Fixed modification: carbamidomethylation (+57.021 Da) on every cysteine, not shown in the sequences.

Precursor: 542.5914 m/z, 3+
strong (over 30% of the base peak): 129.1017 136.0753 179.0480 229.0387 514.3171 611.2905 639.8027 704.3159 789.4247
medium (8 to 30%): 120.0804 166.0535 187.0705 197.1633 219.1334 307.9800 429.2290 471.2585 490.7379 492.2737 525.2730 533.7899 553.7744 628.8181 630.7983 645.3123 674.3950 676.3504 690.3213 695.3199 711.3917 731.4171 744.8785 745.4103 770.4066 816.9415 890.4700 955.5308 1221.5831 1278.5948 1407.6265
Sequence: KRFLEDTTDDGELS
Confidence in the match: confident
PTMs: none
Precursor error: -3.5 ppm
Matched intensity: 40%
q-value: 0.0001
Source protein: Septin-4 (SEPTIN4, O43236)
Position in protein: 22-35
Organism: Homo sapiens
Observed mass: 1624.752 Da
Order not shown by the fragments: K1-E5, T8-D9, L13-S14
Ion assignments: F immonium 120.0804, y2+ 219.1334, b9++ 553.7744, b10++ 611.2905, b11-H2O++ 630.7983, b11++ 639.8027, b5+ 674.3950, b12-H2O++ 695.3199, b12++ 704.3159, b6+ 789.4247, b7+ 890.4700, b10+ 1221.5831, b11+ 1278.5948, b12+ 1407.6265

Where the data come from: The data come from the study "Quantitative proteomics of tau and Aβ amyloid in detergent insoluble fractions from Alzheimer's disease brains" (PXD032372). The sample analysed here came from Homo sapiens. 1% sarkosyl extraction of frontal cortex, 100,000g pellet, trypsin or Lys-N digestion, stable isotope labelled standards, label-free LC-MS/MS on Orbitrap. Sample conditions: material: frontal cortex; clinical group: Alzheimer's disease. Digestion enzyme: Lys-N. Tandem mass spectra were obtained on Orbitrap Eclipse by means of HCD fragmentation.